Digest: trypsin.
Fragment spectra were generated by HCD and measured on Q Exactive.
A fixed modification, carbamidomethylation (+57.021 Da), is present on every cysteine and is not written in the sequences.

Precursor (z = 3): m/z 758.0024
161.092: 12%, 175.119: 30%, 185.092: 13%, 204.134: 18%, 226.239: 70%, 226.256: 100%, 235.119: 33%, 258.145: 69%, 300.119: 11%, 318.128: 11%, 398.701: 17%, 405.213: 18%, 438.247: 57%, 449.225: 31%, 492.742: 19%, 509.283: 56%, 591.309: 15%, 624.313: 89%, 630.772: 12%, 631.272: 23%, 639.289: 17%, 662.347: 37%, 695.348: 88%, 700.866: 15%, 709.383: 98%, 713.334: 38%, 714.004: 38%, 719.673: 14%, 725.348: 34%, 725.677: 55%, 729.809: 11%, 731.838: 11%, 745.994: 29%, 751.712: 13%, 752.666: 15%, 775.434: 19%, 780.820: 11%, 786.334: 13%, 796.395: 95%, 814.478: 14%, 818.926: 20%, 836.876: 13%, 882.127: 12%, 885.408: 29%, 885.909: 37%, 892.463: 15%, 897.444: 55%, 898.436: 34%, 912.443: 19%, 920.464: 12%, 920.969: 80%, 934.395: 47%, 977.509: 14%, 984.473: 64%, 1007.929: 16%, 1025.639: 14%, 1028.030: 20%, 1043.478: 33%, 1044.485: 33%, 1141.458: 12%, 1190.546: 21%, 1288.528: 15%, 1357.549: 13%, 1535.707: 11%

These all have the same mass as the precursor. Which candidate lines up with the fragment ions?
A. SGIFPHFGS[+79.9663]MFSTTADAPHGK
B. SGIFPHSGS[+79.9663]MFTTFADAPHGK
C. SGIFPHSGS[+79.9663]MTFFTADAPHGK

Chosen: A (SGIFPHFGS[+79.9663]MFSTTADAPHGK). Matched b and y ions: 17 for A, 9 for B and 11 for C.

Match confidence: high
Fragment assignments: y2 (204.134), int. PH (235.119), b3 (258.145), y8^2+ (398.701), b4 (405.213), y4 (438.247), y9^2+ (449.225), y10^2+ (492.742), y5 (509.283), y6 (624.313), b12-H3PO4^2+ (639.289), y7 (695.348), p-H3PO4^3+ (725.348), p-H3PO4^3+ iso1 (725.677), y8 (796.395), y16-H3PO4^2+ (836.876), y17-H3PO4^2+ (885.408), y17-H3PO4^2+ iso1 (885.909), y9 (897.444), b9-H3PO4 (912.443), y17^2+ (934.395), y10 (984.473), y18^2+ (1007.929), b10-H3PO4 (1043.478), b10-H3PO4 iso1 (1044.485), b10 (1141.458), b11-H3PO4 (1190.546), b11 (1288.528), b12-H2O (1357.549), y15-H3PO4 (1535.707)